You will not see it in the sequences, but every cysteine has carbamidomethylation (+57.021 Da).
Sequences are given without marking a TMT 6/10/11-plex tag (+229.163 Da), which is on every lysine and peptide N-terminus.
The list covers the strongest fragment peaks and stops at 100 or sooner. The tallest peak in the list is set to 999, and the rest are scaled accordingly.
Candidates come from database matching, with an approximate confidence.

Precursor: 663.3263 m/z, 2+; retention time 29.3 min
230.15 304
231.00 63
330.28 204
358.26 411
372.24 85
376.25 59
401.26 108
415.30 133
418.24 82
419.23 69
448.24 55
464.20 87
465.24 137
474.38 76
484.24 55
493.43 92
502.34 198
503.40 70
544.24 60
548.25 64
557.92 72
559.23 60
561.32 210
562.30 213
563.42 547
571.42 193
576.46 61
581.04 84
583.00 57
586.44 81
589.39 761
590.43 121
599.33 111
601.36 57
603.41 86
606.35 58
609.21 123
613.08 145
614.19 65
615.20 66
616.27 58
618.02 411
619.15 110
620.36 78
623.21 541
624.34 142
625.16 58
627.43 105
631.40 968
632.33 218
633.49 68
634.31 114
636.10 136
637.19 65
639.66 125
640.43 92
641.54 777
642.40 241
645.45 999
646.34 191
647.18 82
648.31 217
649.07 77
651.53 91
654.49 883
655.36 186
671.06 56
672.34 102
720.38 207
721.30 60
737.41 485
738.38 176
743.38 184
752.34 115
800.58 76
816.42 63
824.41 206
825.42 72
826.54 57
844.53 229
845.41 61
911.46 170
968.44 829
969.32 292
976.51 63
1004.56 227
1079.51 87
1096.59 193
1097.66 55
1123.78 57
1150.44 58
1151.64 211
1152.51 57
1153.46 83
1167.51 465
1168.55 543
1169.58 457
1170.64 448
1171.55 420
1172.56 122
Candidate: QGSSPGTCFR (confident, 99%)
Modifications: only the fixed ones
Elemental formula: C52[13C]4H89N16[15N]O18S
Precursor error: -1.2 ppm
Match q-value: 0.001
Taxon: Mus musculus
Observed mass: 1324.638 Da
Order not shown by the fragments: P5-G6
Ions assigned:
y6 737.41
y7 824.41
y8 911.46
y9 968.44
b1 358.26
b2 415.30
b3 502.34
b4 589.39
b6 743.38
b7 844.53
b8 1004.56
b9 1151.64
y3-H2O 464.20
y3-NH3 465.24
y6-NH3 720.38
b3-H2O 484.24
b4-H2O 571.42
a1 330.28
a3 474.38
a4 561.32
a8 976.51
parent-H2O++ 654.49
b3 iso1 503.40
b4 iso1 590.43
y6-NH3 iso1 721.30
y6 iso1 738.38
y7 iso1 825.42
b7 iso1 845.41
y9 iso1 969.32
b9 iso1 1152.51

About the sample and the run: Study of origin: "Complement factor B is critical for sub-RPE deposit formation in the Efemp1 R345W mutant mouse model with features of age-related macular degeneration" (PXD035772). The sample is from Mus musculus. Digestion enzyme: trypsin. Measured on Orbitrap Fusion Lumos (CID). The fragment scans are low resolution (about ±0.5 m/z).